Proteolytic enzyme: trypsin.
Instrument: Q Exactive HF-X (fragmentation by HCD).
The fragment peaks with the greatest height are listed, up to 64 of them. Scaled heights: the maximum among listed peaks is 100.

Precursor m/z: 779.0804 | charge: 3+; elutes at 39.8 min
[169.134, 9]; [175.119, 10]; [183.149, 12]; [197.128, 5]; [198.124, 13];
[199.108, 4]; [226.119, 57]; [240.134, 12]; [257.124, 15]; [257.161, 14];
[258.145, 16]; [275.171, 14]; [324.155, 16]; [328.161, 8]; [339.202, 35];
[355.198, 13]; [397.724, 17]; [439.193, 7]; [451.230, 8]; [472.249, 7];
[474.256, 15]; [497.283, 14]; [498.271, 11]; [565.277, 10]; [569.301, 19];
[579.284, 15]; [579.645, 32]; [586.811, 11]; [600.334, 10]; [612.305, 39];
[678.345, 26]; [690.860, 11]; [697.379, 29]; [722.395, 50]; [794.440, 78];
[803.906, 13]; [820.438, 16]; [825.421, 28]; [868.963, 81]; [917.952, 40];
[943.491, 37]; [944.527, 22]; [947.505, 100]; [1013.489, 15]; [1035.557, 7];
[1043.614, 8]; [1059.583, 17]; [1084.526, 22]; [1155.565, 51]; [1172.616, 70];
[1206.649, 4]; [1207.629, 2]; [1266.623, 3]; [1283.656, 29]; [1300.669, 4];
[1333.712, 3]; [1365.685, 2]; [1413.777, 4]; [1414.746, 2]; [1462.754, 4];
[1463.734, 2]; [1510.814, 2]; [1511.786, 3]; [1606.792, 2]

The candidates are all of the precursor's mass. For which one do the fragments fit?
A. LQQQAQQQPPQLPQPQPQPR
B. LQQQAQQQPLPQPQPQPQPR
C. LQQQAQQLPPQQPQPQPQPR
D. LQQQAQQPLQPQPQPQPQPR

Candidate D: LQQQAQQPLQPQPQPQPQPR.

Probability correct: 99%
Peaks accounted for: 175.119 = y1; 328.161 = internal-QQA; 339.202 = internal-QPL; 451.230 = internal-QPQP; 474.256 = y8++; 497.283 = y4; 498.271 = b4; 569.301 = b5; 586.811 = y10++; 722.395 = y6; 825.421 = b7; 947.505 = y8; 1035.557 = b9; 1172.616 = y10; 1283.656 = y11-NH3; 1300.669 = y11; 1510.814 = y13